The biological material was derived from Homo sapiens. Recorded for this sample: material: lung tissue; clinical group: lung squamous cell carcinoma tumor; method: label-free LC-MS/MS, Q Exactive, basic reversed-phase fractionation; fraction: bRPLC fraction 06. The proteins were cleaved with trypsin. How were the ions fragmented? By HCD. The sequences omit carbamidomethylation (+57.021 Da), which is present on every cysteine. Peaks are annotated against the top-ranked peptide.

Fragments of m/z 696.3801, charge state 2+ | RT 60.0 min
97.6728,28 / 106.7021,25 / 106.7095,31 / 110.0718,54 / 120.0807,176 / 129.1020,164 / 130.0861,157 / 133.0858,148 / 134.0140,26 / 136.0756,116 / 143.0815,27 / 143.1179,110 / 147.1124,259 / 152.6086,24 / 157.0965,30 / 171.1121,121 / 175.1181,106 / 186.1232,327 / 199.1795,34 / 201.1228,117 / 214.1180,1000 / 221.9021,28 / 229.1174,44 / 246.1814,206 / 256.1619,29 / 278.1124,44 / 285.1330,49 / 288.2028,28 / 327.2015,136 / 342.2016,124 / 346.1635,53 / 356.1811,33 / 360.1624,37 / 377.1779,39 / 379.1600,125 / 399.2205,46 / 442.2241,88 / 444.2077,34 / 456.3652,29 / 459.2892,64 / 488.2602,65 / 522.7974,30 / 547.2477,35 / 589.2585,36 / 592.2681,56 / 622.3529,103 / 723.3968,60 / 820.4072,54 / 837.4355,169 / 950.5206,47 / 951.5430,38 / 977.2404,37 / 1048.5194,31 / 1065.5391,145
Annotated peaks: y1 +K (147.11) | y2 +V (246.18) | y4 +NV (459.29) | y5 +Y (622.35) | y6 +T (723.40) | y7 +N (837.44) | y8 +L (950.52) | y9 +D (1065.54) | b2 +[+43.0058]-GI (214.12) | b3 +L (327.20) | b4 +D (442.22) | y1-H2O (129.10) | y1-NH3 (130.09) | y7-NH3 (820.41) | y9-NH3 (1048.52) | a2 (186.12) | int. LD-CO (201.12) | int. LD (229.12) | int. YN (278.11) | int. ILD (342.20) | int. YNV (377.18) | int. NTY (379.16) | int. DLNT (444.21) | immonium Y (136.08)
Call: [+43.0058]-GILDLNTYNVVK 99%
Molecular formula: C62H102N16O20
Monoisotopic mass: 1390.7456 Da
Intensity explained: 70%
Protein match: 1-phosphatidylinositol 4,5-bisphosphate phosphodiesterase gamma-2 (PLCG2, P16885)
Precursor neutral mass: 1390.746 Da
Order not fixed by the main ion series: G1-I2, N9-V10